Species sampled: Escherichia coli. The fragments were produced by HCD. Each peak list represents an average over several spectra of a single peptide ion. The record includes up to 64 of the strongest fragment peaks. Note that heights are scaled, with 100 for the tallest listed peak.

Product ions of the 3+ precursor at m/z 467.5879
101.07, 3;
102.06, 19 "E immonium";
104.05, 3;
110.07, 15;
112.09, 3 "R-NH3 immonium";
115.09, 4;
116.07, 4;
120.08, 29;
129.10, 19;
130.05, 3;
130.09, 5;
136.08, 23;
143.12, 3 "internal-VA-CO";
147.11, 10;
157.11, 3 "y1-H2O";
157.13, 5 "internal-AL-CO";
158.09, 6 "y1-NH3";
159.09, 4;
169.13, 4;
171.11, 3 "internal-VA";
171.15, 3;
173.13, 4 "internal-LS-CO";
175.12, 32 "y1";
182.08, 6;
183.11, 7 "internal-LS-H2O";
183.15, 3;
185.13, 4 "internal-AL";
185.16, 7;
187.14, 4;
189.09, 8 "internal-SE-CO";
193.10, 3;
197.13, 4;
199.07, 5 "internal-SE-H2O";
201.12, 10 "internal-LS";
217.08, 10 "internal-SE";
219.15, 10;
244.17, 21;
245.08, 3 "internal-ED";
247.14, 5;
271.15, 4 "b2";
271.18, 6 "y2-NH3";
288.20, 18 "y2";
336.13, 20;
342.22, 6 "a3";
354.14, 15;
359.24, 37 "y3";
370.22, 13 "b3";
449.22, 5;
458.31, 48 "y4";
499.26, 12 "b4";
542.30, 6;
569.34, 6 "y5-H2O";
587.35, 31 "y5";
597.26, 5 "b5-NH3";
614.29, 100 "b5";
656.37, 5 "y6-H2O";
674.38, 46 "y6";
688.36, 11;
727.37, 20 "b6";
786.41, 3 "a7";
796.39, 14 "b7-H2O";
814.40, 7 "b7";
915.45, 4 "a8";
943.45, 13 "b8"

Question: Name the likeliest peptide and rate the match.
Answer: RNVEDLSEVALR [0.99]

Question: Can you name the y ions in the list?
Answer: y1, y2, y3, y4, y5 and y6.

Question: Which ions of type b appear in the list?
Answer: b2, b3, b4, b5, b6, b7 and b8.